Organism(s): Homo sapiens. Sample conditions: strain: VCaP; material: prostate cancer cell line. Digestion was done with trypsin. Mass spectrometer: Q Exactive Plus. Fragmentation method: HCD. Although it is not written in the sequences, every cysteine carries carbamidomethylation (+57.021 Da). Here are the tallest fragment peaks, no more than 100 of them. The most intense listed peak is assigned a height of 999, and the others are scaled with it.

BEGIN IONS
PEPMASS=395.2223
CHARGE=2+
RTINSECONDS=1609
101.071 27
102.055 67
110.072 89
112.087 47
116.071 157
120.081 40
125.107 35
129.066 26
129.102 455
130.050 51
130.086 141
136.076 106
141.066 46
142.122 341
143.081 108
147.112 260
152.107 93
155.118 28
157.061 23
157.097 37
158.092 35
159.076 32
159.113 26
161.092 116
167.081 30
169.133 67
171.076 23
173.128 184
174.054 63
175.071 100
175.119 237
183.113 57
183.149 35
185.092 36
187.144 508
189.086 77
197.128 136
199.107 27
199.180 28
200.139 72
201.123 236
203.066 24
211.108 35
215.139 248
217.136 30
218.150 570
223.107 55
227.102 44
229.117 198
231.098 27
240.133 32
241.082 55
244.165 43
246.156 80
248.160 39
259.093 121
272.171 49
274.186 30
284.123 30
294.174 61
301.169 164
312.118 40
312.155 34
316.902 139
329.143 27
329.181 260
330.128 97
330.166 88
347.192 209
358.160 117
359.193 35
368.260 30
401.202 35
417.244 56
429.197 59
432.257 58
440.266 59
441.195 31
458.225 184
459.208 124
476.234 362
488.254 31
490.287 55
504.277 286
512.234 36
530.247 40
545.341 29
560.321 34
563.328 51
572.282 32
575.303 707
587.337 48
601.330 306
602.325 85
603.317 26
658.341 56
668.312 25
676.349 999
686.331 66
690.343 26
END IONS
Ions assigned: 102.055 -> immonium E | 129.102 -> y1-H2O+ | 130.086 -> y1-NH3+ | 147.112 -> y1+ | 187.144 -> a2+ | 197.128 -> b2-H2O+ | 200.139 -> y2-H2O+ | 201.123 -> y2-NH3+ | 211.108 -> internal-VE-H2O | 215.139 -> b2+ | 218.150 -> y2+ | 229.117 -> internal-VE | 231.098 -> internal-EE-CO | 241.082 -> internal-EE-H2O | 259.093 -> internal-EE | 312.118 -> internal-EEA-H2O | 329.181 -> y3-H2O+ | 330.128 -> internal-EEA | 330.166 -> y3-NH3+ | 347.192 -> y3+ | 358.160 -> internal-VEE | 429.197 -> internal-VEEA | 458.225 -> y4-H2O+ | 459.208 -> y4-NH3+ | 476.234 -> y4+ | 575.303 -> y5+ | 658.341 -> y6-H2O+ | 676.349 -> y6+
ID: ITVEEAK [near certain]
Modifications: none
Chemical formula: C34H60N8O13
Calculated mass: 788.4280 Da
Error: +2.6 ppm
Matched intensity: 57%
Bond coverage: 6 of 6
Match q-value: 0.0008
Residues the ladder does not order: none